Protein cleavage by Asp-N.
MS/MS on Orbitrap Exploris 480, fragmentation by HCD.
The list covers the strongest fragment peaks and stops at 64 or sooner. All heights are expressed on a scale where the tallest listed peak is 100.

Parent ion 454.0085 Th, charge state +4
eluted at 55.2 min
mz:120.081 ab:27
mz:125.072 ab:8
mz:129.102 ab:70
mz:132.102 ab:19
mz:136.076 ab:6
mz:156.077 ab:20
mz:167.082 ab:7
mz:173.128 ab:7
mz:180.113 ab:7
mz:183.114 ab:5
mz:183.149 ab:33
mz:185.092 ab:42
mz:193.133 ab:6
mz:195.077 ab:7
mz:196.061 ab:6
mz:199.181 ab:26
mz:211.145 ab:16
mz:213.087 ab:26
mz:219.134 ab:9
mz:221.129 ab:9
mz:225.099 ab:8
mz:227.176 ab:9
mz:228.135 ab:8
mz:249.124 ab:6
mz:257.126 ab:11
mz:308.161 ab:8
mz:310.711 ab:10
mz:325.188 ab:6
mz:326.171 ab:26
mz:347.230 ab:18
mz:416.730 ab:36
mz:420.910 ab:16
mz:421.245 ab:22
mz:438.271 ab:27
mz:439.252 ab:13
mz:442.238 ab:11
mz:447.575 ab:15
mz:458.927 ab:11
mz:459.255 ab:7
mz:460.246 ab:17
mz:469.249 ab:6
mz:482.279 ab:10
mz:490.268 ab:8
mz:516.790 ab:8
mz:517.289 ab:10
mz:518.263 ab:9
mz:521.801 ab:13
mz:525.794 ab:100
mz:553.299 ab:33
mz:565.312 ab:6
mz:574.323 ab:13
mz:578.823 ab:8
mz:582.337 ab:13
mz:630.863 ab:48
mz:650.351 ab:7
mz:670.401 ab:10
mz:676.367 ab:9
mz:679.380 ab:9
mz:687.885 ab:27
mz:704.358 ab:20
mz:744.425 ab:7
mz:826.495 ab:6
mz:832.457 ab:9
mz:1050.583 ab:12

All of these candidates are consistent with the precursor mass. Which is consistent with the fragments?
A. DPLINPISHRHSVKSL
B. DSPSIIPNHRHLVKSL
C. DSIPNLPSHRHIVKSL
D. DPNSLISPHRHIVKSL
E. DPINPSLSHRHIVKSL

The answer is DPLINPISHRHSVKSL, option A. Matches (b and y ions) = 18 for A, 3 for B, 3 for C, 4 for D and 6 for E.

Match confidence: secure
Peaks accounted for: y1 (132.102), int. PL-CO (183.149), a2 (185.092), b2-H2O (195.077), int. LI-CO (199.181), int. PL (211.145), b2 (213.087), y2 (219.134), int. SH (225.099), int. LI (227.176), int. IN (228.135), b3-H2O (308.161), int. INP (325.188), b3 (326.171), y3 (347.230), y11+++ (420.910), b4-H2O (421.245), int. PLIN (438.271), b4 (439.252), y12+++ (458.927), y8++ (482.279), y9-H2O++ (516.790), y9-H2O++ 13C (517.289), int. SHRH (518.263), y9++ (525.794), b5 (553.299), y10++ (582.337), y11++ (630.863), b6 (650.351), y12++ (687.885), y13++ (744.425), y7 (826.495), b8-H2O (832.457), y9 (1050.583)